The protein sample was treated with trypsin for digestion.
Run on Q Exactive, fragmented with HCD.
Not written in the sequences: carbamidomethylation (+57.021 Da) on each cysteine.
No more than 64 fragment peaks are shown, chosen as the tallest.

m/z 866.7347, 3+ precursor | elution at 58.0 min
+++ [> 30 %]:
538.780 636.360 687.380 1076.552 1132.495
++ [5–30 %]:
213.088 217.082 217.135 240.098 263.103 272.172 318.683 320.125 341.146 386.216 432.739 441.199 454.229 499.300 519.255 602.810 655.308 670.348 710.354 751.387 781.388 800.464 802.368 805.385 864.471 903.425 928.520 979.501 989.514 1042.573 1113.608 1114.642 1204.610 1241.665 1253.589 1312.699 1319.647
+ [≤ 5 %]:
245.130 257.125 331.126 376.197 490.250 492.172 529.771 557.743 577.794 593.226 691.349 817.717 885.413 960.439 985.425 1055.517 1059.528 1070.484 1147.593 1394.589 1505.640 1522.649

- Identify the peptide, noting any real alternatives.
  FPGTGNLDTGGDFDGAPDIDHLNPR
Certainty: firm

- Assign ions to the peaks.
  internal PD = 213.09 | internal DT = 217.08 | a2 = 217.14 | b2 = 245.13 | internal DF = 263.10 | y2 = 272.17 | y5++ = 318.68 | internal GDF = 320.13 | internal DTGG = 331.13 | internal DGAP = 341.15 | y6++ = 376.20 | y3 = 386.22 | y7++ = 432.74 | internal PDID = 441.20 | y8++ = 490.25 | y4 = 499.30 | y9-H2O++ = 529.77 | y9++ = 538.78 | y11++ = 602.81 | y5 = 636.36 | y6 = 751.39 | b8 = 802.37 | y24+++ = 817.72 | y7 = 864.47 | b9-H2O = 885.41 | b9 = 903.43 | b10 = 960.44 | y8 = 979.50 | y9-NH3 = 1059.53 | y9 = 1076.55 | b12 = 1132.50 | y10 = 1147.59 | y11 = 1204.61 | y12 = 1319.65 | b14 = 1394.59 | b16 = 1522.65